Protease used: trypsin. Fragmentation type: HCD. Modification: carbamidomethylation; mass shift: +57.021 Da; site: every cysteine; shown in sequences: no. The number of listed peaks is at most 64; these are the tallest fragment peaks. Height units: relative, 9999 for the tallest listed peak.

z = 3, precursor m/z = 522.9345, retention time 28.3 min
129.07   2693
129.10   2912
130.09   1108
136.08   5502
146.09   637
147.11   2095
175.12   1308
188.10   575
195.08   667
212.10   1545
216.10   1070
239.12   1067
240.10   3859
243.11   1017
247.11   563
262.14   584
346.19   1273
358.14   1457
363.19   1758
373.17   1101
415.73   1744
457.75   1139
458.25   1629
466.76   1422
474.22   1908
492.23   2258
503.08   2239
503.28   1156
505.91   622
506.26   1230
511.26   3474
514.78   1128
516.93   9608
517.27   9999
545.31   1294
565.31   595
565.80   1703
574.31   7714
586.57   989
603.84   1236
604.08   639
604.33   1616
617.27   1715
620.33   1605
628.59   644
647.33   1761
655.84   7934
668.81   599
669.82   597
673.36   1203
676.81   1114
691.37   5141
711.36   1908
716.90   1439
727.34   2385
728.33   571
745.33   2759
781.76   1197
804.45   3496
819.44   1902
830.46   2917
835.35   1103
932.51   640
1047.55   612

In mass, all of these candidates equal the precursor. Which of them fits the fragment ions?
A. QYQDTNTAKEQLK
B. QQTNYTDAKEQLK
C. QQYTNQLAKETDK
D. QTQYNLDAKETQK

Candidate C. Series b and y, matched ions: 2 for A, 4 for B, 12 for C and 4 for D.

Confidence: 99%
Peaks accounted for:
147.11	y1+
262.14	y2+
363.19	y3+
492.23	y4+
620.33	y5+
691.37	y6+
346.19	y6++
804.45	y7+
932.51	y8+
466.76	y8++
574.31	y10++
655.84	y11++
129.10	y1-H2O+
130.09	y1-NH3+
474.22	y4-H2O+
673.36	y6-H2O+
457.75	y8-H2O++
458.25	y8-NH3++
514.78	y9-H2O++
565.31	y10-H2O++
565.80	y10-NH3++
647.33	y11-NH3++
711.36	y12-NH3++
239.12	b2-H2O+
240.10	b2-NH3+
617.27	b5-H2O+
745.33	b6-H2O+
516.93	parent-H2O+++
517.27	parent-NH3+++
188.10	int TN-CO
216.10	int TN
243.11	int NQ
136.08	immonium Y